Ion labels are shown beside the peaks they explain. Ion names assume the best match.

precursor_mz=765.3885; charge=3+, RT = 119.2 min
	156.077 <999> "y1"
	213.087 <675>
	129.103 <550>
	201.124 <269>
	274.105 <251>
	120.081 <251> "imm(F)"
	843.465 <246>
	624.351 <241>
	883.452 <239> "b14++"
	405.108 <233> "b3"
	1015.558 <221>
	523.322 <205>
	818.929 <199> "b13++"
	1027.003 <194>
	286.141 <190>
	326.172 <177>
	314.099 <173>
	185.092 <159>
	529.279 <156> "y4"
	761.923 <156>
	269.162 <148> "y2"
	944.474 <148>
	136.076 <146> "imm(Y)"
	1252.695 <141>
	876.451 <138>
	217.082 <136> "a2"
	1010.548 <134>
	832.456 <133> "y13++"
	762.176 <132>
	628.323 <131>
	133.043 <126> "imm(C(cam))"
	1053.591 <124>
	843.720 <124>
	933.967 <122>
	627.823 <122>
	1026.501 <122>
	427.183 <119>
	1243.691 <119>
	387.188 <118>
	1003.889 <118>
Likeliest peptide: DEC(cam)ILHFLRLPIEEPYLH - probable
Modifications: carbamidomethylation on C3 | Error: -5.6 ppm | Matched intensity: 33% | Backbone bonds with an ion: 6 of 17 | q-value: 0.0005 | Protein match: SWI/SNF complex subunit SMARCC2 (LOC113499562, A0A7E5W5W6) | Location: 638-655 | Taxon: Trichoplusia ni | Observed mass: 2293.144 Da | Stretches of unproven order: D1-C3, H6-E13, P15-Y16

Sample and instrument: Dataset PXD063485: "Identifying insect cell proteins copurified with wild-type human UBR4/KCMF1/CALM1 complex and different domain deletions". Sample from Trichoplusia ni. Experimental condition: strain: High Five cells; material: purified recombinant human UBR4/KCMF1/CALM1 complex with copurified insect proteins; extract: HisTrap affinity and size-exclusion purification. Enzyme used for proteolysis: Asp-N. Note that the data were acquired on Orbitrap Exploris 480 with HCD fragmentation.